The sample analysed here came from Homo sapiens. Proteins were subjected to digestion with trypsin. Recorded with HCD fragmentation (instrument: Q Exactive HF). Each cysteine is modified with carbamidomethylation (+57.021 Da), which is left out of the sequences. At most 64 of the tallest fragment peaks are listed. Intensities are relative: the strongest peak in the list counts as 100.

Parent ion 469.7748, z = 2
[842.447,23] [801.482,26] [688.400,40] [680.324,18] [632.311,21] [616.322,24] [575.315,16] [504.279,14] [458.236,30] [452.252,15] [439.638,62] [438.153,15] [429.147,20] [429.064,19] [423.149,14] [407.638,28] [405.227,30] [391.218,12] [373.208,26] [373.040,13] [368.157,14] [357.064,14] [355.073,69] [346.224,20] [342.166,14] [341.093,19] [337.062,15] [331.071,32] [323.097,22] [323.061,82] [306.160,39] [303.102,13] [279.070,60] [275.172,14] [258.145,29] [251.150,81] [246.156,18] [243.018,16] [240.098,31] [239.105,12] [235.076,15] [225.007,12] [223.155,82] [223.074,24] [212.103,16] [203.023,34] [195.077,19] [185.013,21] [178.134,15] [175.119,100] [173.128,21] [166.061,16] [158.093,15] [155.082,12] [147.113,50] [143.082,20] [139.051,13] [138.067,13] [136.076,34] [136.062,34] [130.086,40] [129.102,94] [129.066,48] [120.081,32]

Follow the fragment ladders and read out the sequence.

Precursor (2+) at m/z 469.7748: neutral mass 937.535 Da.

From a start of water plus a proton (19.018), the y ions read from the C-terminal end:
y1 147.113: +128.095 = K
y2 275.172: +128.059 = Q
y4 504.279: +229.107 = possibly Q + T
y5 575.315: +71.036 = A
y6 688.400: +113.085 = L/I
y7 801.482: +113.082 = L/I
The last y ion falls 137.06 short of MH+, which corresponds to H

What the steps support is HLLA[gap 229.107]QK; they leave the rest open. L stands for leucine or isoleucine, which have the same mass.

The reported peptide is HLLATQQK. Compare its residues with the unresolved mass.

- TQ: calculated 229.106, observed 229.107
Its calculated mass is 937.535 Da, and the precursor gives 937.535.

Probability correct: 99%
Fragment ions: 129.102 -> y1-H2O, 130.086 -> y1-NH3, 147.113 -> y1, 223.155 -> a2, 251.150 -> b2, 258.145 -> y2-NH3, 275.172 -> y2, 346.224 -> b3-H2O, 504.279 -> y4, 575.315 -> y5, 688.400 -> y6, 801.482 -> y7